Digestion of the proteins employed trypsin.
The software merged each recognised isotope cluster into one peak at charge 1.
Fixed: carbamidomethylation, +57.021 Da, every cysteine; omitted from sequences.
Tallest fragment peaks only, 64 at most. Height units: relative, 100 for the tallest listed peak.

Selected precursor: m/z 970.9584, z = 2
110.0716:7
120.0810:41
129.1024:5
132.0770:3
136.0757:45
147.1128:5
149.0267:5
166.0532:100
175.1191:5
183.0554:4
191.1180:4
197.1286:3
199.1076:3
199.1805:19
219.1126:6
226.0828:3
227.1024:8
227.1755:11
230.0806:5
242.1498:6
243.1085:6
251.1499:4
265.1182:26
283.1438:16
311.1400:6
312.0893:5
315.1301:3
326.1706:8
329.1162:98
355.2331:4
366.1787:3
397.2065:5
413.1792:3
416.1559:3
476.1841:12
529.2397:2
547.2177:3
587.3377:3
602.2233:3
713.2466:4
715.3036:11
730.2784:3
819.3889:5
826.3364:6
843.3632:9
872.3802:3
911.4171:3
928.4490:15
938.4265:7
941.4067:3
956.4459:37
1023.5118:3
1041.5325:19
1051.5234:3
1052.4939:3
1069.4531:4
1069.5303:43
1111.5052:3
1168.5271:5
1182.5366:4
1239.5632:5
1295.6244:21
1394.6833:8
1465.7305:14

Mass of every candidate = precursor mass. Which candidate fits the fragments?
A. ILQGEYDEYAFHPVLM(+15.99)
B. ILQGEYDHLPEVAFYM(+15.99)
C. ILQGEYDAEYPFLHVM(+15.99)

The peptide is ILQGEYDHLPEVAFYM(+15.99) (B).

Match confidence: firm, 99%
Matched peaks: 110.0716 is H immonium, 120.0810 is F immonium, 136.0757 is Y immonium, 166.0532 is y1, 191.1180 is internal AF-CO, 199.1076 is internal PE-CO, 199.1805 is a2, 219.1126 is internal AF, 227.1024 is internal PE, 227.1755 is b2, 242.1498 is internal LQ, 251.1499 is internal HL, 265.1182 is y2-CH4SO, 283.1438 is internal FY-CO, 311.1400 is internal FY, 315.1301 is internal QGE, 326.1706 is internal PEV, 329.1162 is y2, 355.2331 is b3, 366.1787 is internal DHL, 397.2065 is internal PEVA, 416.1559 is internal YDH, 476.1841 is y3, 529.2397 is internal YDHL, 547.2177 is y4, 819.3889 is b7, 872.3802 is y7, 928.4490 is a8, 938.4265 is b8-H2O, 956.4459 is b8, 1041.5325 is a9, 1051.5234 is b9-H2O, 1052.4939 is b9-NH3, 1069.5303 is b9, 1295.6244 is b11, 1394.6833 is b12, 1465.7305 is b13